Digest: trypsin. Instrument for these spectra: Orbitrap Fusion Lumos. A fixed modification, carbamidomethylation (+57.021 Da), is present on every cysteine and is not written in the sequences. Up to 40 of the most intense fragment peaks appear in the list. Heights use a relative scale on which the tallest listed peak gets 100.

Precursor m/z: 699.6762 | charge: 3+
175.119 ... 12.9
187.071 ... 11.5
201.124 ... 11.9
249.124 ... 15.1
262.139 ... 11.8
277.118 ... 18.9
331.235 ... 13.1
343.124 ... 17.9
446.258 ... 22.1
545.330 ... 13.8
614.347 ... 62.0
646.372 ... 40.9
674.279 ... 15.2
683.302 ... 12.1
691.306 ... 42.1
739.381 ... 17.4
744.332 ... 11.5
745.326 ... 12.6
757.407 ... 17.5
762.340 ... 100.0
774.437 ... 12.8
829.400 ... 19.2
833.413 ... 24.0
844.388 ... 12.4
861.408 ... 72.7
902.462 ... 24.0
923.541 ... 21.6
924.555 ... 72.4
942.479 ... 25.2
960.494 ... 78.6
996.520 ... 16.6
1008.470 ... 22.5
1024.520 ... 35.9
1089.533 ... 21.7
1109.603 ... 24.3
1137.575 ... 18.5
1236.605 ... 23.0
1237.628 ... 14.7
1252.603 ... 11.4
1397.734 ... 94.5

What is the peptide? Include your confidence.
KFDDGQAVFEGEQTVDALK
Est. probability: 99%
Competing matches: none close

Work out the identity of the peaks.
187.071 int EG
201.124 int TV
249.124 int FE-CO
277.118 int FE
331.235 y3
446.258 y4
545.330 y5
646.372 y6
674.279 b6-NH3
691.306 b6
744.332 b7-H2O
745.326 b7-NH3
757.407 y7-NH3
762.340 b7
774.437 y7
833.413 a8
844.388 b8-NH3
861.408 b8
942.479 y9-H2O
960.494 y9
1008.470 b9
1089.533 y10
1236.605 y11